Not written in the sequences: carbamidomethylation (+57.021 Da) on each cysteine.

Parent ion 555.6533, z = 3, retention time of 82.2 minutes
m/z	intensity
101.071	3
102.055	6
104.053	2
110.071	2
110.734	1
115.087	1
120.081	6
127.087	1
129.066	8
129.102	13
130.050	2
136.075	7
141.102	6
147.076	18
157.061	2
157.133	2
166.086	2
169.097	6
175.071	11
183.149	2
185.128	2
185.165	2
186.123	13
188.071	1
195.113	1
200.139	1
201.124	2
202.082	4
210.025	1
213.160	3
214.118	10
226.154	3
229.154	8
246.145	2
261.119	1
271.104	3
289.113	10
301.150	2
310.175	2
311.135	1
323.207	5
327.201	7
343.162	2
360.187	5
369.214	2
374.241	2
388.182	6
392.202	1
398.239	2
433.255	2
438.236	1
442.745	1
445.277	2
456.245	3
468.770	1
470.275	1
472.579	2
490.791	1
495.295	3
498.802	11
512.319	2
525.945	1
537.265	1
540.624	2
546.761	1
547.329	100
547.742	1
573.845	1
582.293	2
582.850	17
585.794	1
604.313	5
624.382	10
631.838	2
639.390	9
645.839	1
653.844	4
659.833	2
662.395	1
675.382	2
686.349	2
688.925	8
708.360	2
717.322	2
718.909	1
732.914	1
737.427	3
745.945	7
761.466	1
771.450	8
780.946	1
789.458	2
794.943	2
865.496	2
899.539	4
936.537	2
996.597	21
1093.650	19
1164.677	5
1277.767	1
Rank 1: SSNVIAPPKFPRAAPL - 99%
PTMs: none
Molecular formula: C77H125N21O20
Theoretical neutral mass: 1663.9410 Da
Explained intensity: 74%
Species: Homo sapiens
Measured neutral mass: 1663.938 Da
Residues whose order the peaks leave open: P11-A14, P15-L16
Assignments: 120.081 = Imm-F | 141.102 = int(AP-CO) | 147.076 = a2+ | 157.061 = b2-H2O+ | 157.133 = int(IA-CO) | 169.097 = int(AP) | 175.071 = b2+ | 185.128 = int(IA) | 185.165 = int(VI-CO) | 186.123 = int(NV-CO) | 195.113 = int(PP) | 202.082 = int(SN) | 213.160 = int(VI) | 214.118 = int(NV) | 226.154 = int(PK) | 229.154 = y2+ | 261.119 = a3+ | 271.104 = b3-H2O+ | 289.113 = b3+ | 301.150 = int(SNV) | 323.207 = int(PPK) | 327.201 = int(NVI) | 360.187 = a4+ | 388.182 = b4+ | 398.239 = int(NVIA) | 470.275 = int(PPKF) | 498.802 = y9++ | 547.329 = y10++ | 582.850 = y11++ | 624.382 = y6+ | 639.390 = y12++ | 688.925 = y13++ | 718.909 = b14++ | 737.427 = y14-NH3++ | 745.945 = y14++ | 771.450 = y7+ | 780.946 = y15-NH3++ | 789.458 = y15++ | 899.539 = y8+ | 996.597 = y9+ | 1093.650 = y10+ | 1164.677 = y11+ | 1277.767 = y12+

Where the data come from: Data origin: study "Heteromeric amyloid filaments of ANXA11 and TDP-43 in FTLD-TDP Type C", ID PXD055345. Sample: Homo sapiens. Sample details: material: prefrontal cortex, sarkosyl-insoluble filament extract; clinical group: FTLD-TDP type C; extract: sarkosyl-insoluble, chymotrypsin digest; fraction: 2. Peptides were generated by digestion with chymotrypsin. Instrument: Q Exactive Plus (fragmentation by HCD).